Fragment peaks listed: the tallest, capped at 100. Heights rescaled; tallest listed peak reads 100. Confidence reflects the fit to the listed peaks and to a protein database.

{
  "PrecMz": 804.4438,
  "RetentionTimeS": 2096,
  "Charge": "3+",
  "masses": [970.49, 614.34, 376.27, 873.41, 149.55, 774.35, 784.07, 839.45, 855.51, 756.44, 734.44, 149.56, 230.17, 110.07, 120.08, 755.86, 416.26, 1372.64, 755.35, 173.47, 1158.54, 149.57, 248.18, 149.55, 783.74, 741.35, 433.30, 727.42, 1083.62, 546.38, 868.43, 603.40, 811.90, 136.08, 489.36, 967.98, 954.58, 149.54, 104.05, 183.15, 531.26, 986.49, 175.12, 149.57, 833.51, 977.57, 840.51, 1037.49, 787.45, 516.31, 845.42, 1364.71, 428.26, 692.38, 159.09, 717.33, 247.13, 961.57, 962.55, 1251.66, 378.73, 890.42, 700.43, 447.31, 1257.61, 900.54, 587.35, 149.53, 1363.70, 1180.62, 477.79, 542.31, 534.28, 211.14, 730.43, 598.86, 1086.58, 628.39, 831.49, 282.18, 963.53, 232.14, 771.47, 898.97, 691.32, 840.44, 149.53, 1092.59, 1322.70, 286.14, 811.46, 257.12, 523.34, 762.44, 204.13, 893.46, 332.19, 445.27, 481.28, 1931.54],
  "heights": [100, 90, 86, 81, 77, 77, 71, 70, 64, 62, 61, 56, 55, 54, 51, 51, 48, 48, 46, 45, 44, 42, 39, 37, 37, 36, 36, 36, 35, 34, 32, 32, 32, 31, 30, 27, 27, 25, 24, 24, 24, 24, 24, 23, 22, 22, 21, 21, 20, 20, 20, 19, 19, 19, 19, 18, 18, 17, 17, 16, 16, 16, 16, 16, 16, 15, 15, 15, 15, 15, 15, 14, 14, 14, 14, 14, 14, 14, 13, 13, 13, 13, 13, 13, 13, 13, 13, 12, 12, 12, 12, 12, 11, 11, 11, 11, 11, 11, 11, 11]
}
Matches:
  (tmt)-TDVFFMPIAAQQVM(cam)GIK(tmt) - 70%
Observed mass: 2410.310 Da
Peak identities:
b(6): 970.49
y(1): 376.27
b(5): 839.45
y(4): 734.44
intact tag: 230.17
immonium F: 120.08
y(3): 546.38
y(2): 489.36
immonium M: 104.05
y(5): 833.51
b(4): 692.38
y(6): 961.57
b(9): 1251.66
b(8): 1180.62
b(10): 1322.70

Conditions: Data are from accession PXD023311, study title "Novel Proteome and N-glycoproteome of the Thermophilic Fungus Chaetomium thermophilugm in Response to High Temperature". Organism: Thermochaetoides thermophila. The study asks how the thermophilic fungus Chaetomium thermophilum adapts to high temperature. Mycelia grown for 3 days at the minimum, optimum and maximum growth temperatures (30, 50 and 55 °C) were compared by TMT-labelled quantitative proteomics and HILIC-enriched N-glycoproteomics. Sample details: strain: CGMCC 3.17990; material: mycelium; medium: CCM medium; time: 3 days growth; temperature: 30, 50 and 55 °C mixed in one TMT set; fraction: 8. The protein sample was treated with trypsin for digestion. Spectra were acquired by HCD fragmentation; the instrument was Q Exactive Plus.